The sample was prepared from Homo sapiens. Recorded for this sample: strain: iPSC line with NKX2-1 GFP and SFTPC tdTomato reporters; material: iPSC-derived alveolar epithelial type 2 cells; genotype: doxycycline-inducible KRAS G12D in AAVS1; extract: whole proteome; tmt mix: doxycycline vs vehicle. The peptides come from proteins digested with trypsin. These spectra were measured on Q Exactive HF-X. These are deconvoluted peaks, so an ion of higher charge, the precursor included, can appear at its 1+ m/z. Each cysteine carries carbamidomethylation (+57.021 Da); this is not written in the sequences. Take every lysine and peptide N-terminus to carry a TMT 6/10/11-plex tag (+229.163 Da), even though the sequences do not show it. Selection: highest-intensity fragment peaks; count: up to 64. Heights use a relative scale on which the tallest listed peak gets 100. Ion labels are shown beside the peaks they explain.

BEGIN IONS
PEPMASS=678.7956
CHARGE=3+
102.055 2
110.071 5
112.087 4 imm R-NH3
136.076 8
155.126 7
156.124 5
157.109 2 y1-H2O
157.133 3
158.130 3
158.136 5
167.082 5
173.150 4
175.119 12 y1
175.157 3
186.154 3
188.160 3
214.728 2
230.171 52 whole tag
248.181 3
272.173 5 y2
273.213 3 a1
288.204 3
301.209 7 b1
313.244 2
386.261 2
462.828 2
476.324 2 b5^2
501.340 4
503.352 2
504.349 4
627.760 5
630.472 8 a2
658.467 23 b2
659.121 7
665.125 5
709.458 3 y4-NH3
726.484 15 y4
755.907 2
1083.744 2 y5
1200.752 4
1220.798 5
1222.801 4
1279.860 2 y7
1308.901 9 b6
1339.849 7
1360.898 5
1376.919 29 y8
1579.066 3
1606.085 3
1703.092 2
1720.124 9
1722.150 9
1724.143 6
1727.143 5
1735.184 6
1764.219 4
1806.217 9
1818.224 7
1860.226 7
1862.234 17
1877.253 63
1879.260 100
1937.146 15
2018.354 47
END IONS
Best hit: AKPPVKPKPR
Probability correct: 99%
PTMs: only the fixed ones | Elemental formula: C84[13C]16H172N20[15N]4O19 | Bonds covered: 7 of 9 | From protein: 182 kDa tankyrase-1-binding protein (TNKS1BP1, Q9C0C2) | Position in protein: 36-45 | Taxon: Homo sapiens | Neutral mass: 2033.365 Da | Residues the ladder does not order: P4-V5, P7-K8